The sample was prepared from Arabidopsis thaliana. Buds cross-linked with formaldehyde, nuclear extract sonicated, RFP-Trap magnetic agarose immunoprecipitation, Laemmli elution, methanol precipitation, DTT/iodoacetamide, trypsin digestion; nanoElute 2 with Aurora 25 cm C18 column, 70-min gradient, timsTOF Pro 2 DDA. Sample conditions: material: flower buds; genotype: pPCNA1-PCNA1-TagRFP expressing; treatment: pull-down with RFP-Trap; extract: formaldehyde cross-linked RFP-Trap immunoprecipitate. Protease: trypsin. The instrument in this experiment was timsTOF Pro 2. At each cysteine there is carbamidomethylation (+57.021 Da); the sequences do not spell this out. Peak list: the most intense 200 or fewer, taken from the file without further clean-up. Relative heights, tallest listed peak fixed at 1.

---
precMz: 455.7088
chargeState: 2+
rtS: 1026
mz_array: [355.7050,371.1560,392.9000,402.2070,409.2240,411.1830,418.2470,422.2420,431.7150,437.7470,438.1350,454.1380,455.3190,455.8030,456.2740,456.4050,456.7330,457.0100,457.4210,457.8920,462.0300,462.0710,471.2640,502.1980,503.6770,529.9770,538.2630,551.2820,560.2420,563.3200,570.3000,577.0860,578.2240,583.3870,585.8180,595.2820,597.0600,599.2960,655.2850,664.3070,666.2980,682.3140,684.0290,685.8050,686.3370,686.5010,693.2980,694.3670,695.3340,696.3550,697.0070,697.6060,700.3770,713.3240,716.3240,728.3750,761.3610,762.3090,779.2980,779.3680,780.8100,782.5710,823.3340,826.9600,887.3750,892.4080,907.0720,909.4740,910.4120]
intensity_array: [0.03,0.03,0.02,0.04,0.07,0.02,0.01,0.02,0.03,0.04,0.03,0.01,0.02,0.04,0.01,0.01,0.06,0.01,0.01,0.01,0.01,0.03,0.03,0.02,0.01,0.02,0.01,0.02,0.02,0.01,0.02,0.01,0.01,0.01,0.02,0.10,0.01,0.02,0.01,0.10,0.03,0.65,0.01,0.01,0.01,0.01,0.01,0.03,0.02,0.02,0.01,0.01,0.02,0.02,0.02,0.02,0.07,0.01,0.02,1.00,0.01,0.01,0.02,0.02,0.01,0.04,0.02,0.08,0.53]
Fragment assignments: y3+ = 409.2240; y4+ = 538.2630; y5+ = 595.2820; y6+ = 682.3140; y7+ = 779.3680; b5+ = 502.1980; y6-H2O+ = 664.3070; y7-H2O+ = 761.3610; parent+ = 910.4120; internal PSGE = 371.1560
Potential peptides:
* MPSGEFSR (99%)
Formula: C38H59N11O13S
Mass error: +1.8 ppm
Explained intensity: 70%
Backbone bonds with an ion: 5 of 7
Protein: Proliferating cell nuclear antigen 2 (PCNA2, Q9ZW35)
Location: 139-146
Protein's organism: Arabidopsis thaliana
Precursor neutral mass: 909.403 Da
Stretches of unproven order: F6-R8